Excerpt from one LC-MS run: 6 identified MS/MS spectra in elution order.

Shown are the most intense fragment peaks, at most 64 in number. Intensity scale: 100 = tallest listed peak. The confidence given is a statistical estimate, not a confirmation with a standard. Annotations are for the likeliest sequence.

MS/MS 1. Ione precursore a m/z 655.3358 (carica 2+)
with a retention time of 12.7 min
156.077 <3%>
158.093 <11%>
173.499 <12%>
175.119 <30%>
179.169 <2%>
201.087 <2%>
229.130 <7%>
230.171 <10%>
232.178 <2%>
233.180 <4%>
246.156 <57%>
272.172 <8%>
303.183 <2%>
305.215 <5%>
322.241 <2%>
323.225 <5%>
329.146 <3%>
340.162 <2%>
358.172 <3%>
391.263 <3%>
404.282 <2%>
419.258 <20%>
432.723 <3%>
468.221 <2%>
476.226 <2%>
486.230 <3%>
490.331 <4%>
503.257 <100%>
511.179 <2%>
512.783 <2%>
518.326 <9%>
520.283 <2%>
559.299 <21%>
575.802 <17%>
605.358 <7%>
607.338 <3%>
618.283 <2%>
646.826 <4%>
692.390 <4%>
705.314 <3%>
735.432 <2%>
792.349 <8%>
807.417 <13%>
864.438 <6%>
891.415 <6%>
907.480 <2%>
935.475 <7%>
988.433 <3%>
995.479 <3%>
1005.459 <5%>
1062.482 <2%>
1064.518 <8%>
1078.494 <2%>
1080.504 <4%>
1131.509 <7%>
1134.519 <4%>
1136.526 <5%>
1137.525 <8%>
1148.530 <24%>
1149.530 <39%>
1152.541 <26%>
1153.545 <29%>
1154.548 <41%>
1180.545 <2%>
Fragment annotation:
158.093: y1-NH3
175.119: y1
201.087: internal AE
229.130: y2-NH3
246.156: y2
305.215: intact tag
329.146: internal GAEA
358.172: y3-NH3
391.263: a1
419.258: b1
486.230: y5-NH3
490.331: a2
503.257: y5
518.326: b2
605.358: b3
618.283: y6
646.826: prec-NH3++
692.390: b4
705.314: y7
792.349: y8
807.417: b5
864.438: b6
891.415: y9
907.480: a7
935.475: b7
1064.518: b8
Best hit: [+304.2071]-NVSSDGAEAR - 99%
Modified residues: a TMTpro tag on the N-terminus
Precursor error: -1.8 ppm
Matched intensity: 51%
Cleavages seen: 9 of 9
Order taken from the database: none

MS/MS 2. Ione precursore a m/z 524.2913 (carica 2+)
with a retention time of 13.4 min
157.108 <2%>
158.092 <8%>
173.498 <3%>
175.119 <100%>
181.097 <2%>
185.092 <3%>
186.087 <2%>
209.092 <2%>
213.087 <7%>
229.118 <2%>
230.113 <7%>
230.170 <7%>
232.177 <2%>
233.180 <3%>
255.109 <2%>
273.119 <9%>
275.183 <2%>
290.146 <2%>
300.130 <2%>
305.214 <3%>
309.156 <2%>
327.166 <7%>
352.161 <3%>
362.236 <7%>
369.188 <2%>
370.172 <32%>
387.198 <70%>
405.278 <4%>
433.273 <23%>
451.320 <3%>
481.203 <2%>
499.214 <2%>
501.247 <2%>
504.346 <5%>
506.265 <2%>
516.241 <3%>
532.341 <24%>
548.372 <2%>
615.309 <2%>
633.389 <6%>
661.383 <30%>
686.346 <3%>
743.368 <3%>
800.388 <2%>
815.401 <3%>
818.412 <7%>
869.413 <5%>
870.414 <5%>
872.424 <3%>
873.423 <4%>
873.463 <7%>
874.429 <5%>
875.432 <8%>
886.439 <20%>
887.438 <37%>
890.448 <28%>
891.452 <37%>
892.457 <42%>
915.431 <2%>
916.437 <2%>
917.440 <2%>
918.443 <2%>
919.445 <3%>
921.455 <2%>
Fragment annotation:
157.108: y1-H2O
158.092: y1-NH3
175.119: y1
185.092: internal PD-CO
213.087: internal PD
229.118: internal VE
273.119: y2-NH3
290.146: y2
305.214: intact tag
362.236: b1
369.188: y3-H2O
370.172: y3-NH3
387.198: y3
405.278: a2
433.273: b2
499.214: y4-NH3
504.346: a3
516.241: y4
532.341: b3
615.309: y5
633.389: a4
661.383: b4
686.346: y6
873.463: b6
Best hit: [+304.2071]-GAVEPDR - 99%
Modified residues: a TMTpro tag on the N-terminus
Precursor error: -0.1 ppm
Matched intensity: 56%
Cleavages seen: 6 of 6
Order taken from the database: none

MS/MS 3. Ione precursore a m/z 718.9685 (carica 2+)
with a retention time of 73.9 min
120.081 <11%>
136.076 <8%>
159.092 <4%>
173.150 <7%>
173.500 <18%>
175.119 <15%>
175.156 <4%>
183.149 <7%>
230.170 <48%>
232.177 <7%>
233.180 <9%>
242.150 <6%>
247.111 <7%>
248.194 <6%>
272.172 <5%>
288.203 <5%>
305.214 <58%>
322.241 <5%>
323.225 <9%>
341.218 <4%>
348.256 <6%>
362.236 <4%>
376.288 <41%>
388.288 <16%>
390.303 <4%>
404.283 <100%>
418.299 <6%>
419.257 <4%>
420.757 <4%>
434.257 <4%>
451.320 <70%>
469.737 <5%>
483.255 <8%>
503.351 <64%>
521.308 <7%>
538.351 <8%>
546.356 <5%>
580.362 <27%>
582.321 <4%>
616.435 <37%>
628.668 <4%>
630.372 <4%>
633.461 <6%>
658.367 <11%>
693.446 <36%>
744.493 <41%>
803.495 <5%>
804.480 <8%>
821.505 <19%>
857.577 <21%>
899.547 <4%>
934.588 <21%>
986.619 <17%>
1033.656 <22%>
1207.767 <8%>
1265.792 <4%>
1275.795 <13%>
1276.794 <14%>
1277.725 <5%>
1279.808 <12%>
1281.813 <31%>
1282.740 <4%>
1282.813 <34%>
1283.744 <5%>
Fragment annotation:
242.150: internal LQ
305.214: intact tag
341.218: internal VLQ
376.288: a1
404.283: b1
451.320: y1
503.351: b2
580.362: y2
616.435: b3
693.446: y3
744.493: b4
803.495: y4-H2O
804.480: y4-NH3
821.505: y4
857.577: b5
934.588: y5
986.619: b6
1033.656: y6
Best hit: [+304.2071]-VVLQLEK[+304.2071] - 99%
Modified residues: a TMTpro tag on the N-terminus and a TMTpro tag on K7
Precursor error: -2.4 ppm
Matched intensity: 58%
Cleavages seen: 6 of 6
Order taken from the database: none

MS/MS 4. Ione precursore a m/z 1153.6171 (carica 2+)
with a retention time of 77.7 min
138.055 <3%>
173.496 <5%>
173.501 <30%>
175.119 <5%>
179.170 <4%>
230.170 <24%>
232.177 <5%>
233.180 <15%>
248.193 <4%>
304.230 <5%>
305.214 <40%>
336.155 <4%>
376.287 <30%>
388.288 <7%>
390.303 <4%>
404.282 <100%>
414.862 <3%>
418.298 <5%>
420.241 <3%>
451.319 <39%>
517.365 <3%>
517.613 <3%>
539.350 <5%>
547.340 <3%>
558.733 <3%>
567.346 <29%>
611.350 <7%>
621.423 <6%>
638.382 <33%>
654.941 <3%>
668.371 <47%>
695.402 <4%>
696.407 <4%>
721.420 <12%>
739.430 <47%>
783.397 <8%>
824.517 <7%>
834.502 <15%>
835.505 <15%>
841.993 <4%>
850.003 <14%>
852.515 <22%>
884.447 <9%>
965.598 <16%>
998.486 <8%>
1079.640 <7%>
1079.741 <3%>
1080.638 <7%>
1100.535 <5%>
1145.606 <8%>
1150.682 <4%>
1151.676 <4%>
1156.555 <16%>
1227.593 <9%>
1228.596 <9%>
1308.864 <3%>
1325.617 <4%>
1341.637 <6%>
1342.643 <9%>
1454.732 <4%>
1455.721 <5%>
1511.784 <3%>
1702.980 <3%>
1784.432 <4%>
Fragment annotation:
305.214: intact tag
336.155: internal YAT
376.287: a1
404.282: b1
451.319: y1
539.350: a2
567.346: b2
611.350: y2
638.382: b3
668.371: y3
721.420: b4-H2O
739.430: b4
783.397: y4
824.517: a5
834.502: b5-H2O
835.505: b5-H2O isotope
852.515: b5
884.447: y5
965.598: b6
998.486: y6
1079.640: b7
1080.638: b7 isotope
1150.682: b8
1151.676: b8 isotope
1156.555: y8
1227.593: y9
1228.596: y9 isotope
1341.637: y10
1342.643: y10 isotope
1454.732: y11
Best hit: [+304.2071]-VYATILNAGTNTDGC[+57.0215]K[+304.2071] - 99%
Modified residues: a TMTpro tag on the N-terminus, carbamidomethylation on C15 and a TMTpro tag on K16
Precursor error: -1.6 ppm
Matched intensity: 73%
Cleavages seen: 14 of 15
Order taken from the database: G9-T10

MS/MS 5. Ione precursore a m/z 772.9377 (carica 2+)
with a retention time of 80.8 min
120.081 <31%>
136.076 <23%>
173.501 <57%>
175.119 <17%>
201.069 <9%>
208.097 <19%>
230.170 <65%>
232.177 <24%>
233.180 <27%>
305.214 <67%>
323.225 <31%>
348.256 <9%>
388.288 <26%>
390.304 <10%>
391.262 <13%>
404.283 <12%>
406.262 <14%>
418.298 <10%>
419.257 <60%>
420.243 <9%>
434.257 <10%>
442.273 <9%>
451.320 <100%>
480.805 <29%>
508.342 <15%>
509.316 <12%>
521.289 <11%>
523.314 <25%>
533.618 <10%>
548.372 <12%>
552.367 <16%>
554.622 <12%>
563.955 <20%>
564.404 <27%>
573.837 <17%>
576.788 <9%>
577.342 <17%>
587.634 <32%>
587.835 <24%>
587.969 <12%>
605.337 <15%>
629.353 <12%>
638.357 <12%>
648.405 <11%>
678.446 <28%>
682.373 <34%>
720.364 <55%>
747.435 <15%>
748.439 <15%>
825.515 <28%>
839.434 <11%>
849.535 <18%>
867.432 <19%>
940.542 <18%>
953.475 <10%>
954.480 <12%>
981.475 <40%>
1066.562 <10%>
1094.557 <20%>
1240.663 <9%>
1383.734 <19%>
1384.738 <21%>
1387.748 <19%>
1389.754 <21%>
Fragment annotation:
120.081: imm. F
305.214: intact tag
391.262: a1
419.257: b1
451.320: y1
564.404: y2
577.342: a2
605.337: b2
678.446: y3
720.364: b3
825.515: y4
839.434: a4
867.432: b4
940.542: y5
953.475: a5
981.475: b5
1066.562: a6
1094.557: b6
Best hit: [+304.2071]-NWDFNLK[+304.2071] - 99%
Modified residues: a TMTpro tag on the N-terminus and a TMTpro tag on K7
Precursor error: -2.3 ppm
Matched intensity: 40%
Cleavages seen: 6 of 6
Order taken from the database: none

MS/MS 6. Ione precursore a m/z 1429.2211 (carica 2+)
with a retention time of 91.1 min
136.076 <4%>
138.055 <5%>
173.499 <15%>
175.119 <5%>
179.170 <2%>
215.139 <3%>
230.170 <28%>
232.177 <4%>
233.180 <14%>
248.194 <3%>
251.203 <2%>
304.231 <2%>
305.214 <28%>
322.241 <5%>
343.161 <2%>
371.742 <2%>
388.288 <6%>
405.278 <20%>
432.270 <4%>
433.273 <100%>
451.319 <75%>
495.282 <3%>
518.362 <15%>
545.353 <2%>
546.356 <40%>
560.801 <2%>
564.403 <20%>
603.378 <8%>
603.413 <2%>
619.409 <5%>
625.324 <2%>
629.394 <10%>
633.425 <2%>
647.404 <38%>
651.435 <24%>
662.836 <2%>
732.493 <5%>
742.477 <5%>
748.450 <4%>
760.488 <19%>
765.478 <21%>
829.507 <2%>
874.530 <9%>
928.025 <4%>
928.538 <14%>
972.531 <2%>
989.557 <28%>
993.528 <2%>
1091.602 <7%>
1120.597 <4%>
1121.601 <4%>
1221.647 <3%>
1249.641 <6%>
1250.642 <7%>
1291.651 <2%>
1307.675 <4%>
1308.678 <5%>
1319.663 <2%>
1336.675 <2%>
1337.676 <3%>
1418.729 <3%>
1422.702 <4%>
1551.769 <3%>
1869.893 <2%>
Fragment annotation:
136.076: imm. Y
215.139: internal IT
305.214: intact tag
343.161: internal LND
405.278: a1
433.273: b1
451.319: y1
518.362: a2
546.356: b2
564.403: y2
619.409: a3
629.394: b3-H2O
633.425: y3-H2O
647.404: b3
651.435: y3
732.493: a4
742.477: b4-H2O
748.450: y4-NH3
760.488: b4
765.478: y4
874.530: b5
928.538: y5
972.531: b6-NH3
989.557: b6
1091.602: y6
1120.597: b7
1121.601: b7 isotope
1221.647: a8
1249.641: b8
1250.642: b8 isotope
1307.675: y8
1308.678: a9
1336.675: b9
1337.676: b9 isotope
1422.702: y9
Best hit: [+304.2071]-QITLNDMESVDSEYYNSLK[+304.2071] - 99%
Modified residues: a TMTpro tag on the N-terminus and a TMTpro tag on K19
Precursor error: -2.5 ppm
Matched intensity: 79%
Cleavages seen: 17 of 18
Order taken from the database: S12-E13

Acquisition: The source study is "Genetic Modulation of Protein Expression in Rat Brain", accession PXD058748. Biological source: Rattus norvegicus. Experimental condition: material: whole brain. The proteins had been digested by trypsin. Fragmentation was carried out by HCD, with Orbitrap Fusion as the instrument.